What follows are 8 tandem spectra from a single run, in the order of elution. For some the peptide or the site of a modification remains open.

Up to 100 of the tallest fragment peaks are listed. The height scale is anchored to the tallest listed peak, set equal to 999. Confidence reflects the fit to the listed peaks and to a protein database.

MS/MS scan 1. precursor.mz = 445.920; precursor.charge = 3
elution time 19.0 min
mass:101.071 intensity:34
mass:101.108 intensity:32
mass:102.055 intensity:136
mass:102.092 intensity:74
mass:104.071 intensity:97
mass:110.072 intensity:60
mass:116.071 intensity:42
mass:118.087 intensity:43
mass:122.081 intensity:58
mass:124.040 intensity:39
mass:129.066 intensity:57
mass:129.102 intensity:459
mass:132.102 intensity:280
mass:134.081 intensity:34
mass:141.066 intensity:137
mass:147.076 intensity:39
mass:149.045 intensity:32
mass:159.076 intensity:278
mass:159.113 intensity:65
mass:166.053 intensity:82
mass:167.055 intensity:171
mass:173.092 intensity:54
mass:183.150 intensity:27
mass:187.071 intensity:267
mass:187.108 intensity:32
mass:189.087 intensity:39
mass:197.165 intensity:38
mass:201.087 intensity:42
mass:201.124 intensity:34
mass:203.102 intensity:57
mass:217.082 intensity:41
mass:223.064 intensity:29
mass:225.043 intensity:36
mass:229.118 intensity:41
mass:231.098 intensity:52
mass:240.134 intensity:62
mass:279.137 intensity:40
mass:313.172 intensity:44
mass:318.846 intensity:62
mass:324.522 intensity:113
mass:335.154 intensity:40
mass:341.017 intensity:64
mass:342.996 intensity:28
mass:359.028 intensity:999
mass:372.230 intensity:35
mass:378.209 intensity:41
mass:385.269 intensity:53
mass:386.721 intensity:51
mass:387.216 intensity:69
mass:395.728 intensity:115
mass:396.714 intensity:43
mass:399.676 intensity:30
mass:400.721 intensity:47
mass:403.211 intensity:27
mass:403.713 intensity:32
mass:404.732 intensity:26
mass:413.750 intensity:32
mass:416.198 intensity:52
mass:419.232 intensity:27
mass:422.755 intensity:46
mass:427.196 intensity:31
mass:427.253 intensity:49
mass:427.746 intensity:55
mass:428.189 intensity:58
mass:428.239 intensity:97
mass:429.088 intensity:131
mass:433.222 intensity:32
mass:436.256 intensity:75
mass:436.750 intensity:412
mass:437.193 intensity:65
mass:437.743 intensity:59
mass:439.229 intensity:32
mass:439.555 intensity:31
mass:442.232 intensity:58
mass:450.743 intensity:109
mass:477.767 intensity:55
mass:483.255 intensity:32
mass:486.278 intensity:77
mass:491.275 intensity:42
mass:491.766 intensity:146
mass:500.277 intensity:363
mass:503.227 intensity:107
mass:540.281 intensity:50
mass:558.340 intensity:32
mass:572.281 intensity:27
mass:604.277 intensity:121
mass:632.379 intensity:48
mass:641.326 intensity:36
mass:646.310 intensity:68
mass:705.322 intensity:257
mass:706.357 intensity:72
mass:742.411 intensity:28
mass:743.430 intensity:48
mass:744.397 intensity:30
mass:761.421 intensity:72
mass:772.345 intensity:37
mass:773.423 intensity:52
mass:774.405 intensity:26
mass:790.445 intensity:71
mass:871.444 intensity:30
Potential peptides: unknown

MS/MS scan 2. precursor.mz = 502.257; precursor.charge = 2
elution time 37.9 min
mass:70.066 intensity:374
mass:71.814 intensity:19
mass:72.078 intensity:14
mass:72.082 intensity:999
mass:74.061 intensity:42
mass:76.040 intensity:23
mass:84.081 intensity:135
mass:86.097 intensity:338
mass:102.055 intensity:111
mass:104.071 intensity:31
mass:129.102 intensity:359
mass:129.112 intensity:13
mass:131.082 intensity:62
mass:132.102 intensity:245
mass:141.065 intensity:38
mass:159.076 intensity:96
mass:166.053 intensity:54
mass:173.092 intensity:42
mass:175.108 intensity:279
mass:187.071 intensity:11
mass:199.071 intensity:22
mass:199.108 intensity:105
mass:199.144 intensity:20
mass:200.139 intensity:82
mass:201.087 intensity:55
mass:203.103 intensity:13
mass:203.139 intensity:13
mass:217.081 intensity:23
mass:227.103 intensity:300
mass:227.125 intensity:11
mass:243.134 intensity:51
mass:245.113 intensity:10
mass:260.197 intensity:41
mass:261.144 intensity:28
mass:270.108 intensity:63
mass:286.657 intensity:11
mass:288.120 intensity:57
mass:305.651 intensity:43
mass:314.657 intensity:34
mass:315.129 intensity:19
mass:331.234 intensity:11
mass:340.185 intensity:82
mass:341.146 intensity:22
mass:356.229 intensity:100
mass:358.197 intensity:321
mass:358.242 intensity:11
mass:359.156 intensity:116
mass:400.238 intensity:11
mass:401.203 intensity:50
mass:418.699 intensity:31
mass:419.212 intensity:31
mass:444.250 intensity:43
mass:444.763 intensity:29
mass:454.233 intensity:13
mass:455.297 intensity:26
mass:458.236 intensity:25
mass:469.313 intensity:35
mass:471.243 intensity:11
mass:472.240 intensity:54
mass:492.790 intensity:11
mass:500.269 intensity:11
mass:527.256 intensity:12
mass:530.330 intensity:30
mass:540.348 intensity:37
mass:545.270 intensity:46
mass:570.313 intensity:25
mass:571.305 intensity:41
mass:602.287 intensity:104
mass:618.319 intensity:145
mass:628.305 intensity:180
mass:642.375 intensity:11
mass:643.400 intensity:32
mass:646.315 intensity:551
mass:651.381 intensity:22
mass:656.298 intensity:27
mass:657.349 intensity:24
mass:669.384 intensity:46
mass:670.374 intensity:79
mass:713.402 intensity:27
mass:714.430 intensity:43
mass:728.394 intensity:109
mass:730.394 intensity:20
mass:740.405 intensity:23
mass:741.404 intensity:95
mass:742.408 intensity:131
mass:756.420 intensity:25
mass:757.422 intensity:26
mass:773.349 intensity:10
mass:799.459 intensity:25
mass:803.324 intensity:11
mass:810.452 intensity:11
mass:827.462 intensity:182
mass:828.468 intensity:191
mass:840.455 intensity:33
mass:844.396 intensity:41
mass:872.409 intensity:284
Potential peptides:
1. REATSTPEI (prob. 0.90)
Intensity explained: 36% | Source protein: E3 ubiquitin-protein ligase RNF4 (RNF4, P78317) | Species: Homo sapiens | Stretches of unproven order: R1-T4
Peak identities: {"b6": 646.315, "imm P": 70.066, "imm L/I": 86.097, "y3": 358.197, "b8": 872.409, "y1": 132.102, "b6-H2O": 628.305, "a6": 618.319, "imm E": 102.055, "y3-H2O": 340.185, "y2-H2O": 243.134, "b5": 545.270, "imm T": 74.061, "b6-H2O++": 314.657, "y2": 261.144, "b4": 458.236, "a1": 129.112, "b5-H2O": 527.256}

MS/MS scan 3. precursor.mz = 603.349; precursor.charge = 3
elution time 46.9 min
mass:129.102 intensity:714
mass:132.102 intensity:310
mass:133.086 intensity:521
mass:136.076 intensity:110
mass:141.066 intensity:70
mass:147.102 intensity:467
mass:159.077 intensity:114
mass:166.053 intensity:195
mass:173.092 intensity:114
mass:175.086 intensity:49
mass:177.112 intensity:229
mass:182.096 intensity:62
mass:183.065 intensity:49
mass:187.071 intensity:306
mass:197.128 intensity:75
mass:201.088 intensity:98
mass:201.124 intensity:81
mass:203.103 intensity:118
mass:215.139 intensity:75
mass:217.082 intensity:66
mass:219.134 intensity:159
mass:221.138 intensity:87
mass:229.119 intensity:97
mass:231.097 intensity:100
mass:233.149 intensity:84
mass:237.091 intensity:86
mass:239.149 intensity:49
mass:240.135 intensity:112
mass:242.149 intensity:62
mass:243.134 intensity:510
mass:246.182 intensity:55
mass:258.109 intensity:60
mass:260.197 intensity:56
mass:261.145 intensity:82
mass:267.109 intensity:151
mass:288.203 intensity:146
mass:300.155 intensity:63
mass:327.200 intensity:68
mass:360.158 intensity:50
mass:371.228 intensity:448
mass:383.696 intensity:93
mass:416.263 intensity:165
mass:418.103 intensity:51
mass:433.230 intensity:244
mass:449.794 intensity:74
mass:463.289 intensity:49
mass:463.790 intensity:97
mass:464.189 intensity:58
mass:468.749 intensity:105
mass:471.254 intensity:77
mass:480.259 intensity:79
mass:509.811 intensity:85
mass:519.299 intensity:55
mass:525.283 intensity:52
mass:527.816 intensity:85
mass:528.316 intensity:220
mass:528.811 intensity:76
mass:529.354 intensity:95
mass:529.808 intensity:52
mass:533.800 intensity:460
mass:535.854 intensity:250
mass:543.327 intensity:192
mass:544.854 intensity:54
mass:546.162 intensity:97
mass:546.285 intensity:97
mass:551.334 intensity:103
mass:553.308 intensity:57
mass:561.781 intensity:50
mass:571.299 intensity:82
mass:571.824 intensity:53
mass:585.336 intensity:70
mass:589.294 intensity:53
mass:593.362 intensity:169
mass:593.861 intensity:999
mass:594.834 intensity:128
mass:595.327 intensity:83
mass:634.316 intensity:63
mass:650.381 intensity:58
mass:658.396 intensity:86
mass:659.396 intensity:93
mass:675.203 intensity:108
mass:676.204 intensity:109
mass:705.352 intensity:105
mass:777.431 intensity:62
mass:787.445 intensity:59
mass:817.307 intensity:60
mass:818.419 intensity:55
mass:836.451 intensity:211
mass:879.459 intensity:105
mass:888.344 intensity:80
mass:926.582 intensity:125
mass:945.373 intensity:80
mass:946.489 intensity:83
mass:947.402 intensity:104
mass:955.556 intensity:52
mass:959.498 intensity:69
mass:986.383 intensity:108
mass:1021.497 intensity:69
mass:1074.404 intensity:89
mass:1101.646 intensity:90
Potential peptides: unknown

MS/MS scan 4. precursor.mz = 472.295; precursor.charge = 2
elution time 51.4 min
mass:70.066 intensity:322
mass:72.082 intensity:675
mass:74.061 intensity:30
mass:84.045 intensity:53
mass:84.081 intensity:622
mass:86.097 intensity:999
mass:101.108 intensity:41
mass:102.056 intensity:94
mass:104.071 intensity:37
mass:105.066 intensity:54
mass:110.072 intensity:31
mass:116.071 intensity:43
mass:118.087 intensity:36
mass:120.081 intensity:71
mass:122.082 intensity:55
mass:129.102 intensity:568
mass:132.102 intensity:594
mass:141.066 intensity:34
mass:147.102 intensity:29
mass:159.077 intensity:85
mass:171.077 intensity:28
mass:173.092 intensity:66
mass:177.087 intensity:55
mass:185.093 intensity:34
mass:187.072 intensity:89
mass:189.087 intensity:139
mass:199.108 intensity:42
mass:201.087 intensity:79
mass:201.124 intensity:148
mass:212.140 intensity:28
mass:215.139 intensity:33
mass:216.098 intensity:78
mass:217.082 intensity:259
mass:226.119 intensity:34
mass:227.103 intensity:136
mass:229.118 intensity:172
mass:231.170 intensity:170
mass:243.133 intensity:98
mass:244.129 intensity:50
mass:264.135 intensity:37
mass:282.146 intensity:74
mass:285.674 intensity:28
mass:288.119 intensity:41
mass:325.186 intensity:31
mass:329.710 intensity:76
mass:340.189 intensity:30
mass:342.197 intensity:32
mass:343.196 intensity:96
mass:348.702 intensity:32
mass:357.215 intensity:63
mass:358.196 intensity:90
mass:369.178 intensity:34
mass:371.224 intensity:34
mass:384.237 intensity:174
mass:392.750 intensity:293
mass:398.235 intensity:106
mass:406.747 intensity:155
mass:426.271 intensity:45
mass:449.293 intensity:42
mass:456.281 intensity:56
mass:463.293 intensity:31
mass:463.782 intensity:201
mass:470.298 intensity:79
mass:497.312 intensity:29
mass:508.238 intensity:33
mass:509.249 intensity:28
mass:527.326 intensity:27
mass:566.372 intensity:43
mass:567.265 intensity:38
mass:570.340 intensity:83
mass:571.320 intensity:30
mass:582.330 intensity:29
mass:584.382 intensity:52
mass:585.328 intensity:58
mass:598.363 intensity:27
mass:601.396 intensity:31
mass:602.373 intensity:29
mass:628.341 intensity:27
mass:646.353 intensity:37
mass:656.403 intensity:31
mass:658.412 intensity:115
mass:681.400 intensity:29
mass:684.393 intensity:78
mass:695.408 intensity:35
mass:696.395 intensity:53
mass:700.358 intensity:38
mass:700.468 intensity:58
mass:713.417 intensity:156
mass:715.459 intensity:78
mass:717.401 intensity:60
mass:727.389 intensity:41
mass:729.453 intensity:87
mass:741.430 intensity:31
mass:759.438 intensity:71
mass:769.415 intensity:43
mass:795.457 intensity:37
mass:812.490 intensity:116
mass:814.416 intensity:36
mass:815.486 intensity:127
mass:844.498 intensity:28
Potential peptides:
1. KDVKIEVL (prob. 0.90)
Intensity explained: 55% | Source protein: Golgin subfamily B member 1 (GOLGB1, Q14789) | Species: Homo sapiens | Stretches of unproven order: K4-I5
Peak identities: {"imm L/I": 86.097, "imm V": 72.082, "imm K-NH3": 84.081, "y1": 132.102, "prec-NH3++": 463.782, "internal EV": 229.118, "y2": 231.170, "b6": 713.417, "b7++": 406.747, "internal EV-CO": 201.124, "b2-NH3": 227.103, "y7": 815.486, "b7": 812.490, "b7-NH3++": 398.235, "internal IE": 243.133, "b3": 343.196, "imm E": 102.056, "internal VKIE": 470.298, "b6++": 357.215, "y6": 700.468, "internal DVKI": 456.281, "b6-NH3": 696.395, "imm E-H2O": 84.045, "b5": 584.382, "b2": 244.129, "b5-H2O": 566.372, "a1": 101.108, "b7-NH3": 795.457, "b6-H2O": 695.408, "b2-H2O": 226.119, "internal IE-CO": 215.139, "y3-H2O": 342.197, "b6-NH3++": 348.702, "prec-H2O++": 463.293, "b3-H2O": 325.186, "y5": 601.396}

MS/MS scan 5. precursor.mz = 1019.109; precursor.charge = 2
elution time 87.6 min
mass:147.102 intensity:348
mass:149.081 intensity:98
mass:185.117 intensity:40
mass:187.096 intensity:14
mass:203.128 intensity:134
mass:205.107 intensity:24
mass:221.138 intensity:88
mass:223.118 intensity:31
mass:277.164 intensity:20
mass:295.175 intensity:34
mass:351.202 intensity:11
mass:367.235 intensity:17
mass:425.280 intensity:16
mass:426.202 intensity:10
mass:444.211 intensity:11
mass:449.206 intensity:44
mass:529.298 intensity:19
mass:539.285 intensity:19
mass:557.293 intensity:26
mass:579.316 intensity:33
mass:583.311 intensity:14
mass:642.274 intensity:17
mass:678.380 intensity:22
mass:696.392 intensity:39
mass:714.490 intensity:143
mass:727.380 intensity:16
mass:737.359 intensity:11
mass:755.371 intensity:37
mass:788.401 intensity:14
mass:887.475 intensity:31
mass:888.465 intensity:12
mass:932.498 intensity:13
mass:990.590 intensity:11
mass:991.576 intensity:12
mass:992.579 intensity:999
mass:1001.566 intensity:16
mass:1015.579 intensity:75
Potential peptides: no confident match

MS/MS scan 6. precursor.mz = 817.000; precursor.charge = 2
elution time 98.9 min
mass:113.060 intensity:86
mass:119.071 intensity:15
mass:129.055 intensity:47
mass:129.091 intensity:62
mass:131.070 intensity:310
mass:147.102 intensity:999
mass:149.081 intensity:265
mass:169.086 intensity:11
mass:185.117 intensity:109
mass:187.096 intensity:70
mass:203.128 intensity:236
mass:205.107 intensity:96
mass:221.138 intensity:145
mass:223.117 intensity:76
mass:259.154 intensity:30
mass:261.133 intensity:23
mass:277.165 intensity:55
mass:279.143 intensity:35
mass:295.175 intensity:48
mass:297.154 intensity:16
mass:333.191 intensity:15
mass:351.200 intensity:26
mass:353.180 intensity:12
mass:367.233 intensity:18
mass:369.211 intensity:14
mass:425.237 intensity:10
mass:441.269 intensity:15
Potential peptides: no reliable match

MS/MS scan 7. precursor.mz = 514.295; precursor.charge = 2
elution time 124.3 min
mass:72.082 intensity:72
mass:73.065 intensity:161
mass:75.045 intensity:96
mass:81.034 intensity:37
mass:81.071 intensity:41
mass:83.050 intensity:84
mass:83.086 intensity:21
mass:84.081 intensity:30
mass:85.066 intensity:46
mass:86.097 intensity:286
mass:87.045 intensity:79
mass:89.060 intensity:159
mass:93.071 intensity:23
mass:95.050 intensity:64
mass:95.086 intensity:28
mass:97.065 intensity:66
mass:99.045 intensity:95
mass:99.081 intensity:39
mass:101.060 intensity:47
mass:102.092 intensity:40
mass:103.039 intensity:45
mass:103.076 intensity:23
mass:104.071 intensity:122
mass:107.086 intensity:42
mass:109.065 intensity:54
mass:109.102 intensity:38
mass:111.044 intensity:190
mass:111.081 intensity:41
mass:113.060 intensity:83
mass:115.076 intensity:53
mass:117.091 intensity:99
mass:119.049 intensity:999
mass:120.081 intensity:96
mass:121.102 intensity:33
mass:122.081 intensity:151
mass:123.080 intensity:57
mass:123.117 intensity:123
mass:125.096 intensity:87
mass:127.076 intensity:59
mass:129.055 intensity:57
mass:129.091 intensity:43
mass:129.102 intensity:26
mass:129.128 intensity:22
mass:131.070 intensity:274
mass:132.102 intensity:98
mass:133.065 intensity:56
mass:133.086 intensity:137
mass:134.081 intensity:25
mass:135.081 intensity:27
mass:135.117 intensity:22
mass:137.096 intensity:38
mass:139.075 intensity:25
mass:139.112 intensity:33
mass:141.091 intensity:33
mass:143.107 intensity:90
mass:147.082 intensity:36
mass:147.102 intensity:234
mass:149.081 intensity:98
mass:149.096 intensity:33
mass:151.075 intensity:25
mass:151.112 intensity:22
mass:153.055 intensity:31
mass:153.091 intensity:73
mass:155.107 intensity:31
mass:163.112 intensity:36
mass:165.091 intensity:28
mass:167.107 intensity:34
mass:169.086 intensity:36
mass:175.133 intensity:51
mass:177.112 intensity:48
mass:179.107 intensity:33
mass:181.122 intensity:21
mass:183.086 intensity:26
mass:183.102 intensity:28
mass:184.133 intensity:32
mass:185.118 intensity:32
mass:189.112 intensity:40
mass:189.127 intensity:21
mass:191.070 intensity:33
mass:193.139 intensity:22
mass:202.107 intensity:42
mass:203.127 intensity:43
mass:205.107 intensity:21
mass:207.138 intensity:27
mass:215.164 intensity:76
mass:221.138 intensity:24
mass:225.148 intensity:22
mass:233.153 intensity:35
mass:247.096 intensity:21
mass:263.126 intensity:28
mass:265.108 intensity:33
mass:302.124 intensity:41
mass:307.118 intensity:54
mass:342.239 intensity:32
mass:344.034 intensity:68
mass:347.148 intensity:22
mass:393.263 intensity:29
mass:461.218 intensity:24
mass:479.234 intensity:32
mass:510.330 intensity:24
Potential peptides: unassigned

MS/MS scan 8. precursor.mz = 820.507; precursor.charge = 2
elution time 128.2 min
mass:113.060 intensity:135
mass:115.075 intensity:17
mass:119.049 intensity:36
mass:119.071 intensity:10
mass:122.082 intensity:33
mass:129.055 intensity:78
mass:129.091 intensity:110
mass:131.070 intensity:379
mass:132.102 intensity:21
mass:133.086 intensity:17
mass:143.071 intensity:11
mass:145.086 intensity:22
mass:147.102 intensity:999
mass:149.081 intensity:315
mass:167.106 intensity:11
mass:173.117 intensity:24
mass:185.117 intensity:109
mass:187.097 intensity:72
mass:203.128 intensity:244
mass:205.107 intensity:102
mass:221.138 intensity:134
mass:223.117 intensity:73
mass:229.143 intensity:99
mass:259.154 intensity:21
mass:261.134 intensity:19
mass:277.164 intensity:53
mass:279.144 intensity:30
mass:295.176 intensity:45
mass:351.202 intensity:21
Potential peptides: no confident match

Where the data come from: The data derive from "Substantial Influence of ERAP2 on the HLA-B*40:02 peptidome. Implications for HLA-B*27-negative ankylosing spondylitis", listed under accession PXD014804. The sample derives from Homo sapiens. Recorded for this sample: strain: HMy2.C1R transfected with HLA-B*40:02; material: B lymphoblastoid cells; extract: HLA class I-bound peptides (W6/32 immunoaffinity, acid elution). Undigested sample; no protease applied. Precursors were fragmented using HCD; instrument: Q Exactive.